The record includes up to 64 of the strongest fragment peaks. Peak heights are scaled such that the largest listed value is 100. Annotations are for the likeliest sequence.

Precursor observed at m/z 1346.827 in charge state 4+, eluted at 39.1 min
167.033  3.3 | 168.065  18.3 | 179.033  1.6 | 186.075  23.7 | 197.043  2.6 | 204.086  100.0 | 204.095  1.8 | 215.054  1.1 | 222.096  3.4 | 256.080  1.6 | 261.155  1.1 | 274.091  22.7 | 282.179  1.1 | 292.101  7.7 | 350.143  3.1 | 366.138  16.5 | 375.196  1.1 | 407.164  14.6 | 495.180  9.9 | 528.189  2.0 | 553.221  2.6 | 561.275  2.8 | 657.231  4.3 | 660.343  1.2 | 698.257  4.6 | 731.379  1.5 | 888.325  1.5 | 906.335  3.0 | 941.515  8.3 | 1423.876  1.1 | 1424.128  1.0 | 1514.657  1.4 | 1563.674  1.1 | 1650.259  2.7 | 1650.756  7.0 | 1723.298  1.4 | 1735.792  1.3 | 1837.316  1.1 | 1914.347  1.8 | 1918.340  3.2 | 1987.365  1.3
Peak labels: -
Putative IDs: no peptide assigned

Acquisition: Proteins were proteolysed with trypsin. Fragmentation was carried out by HCD.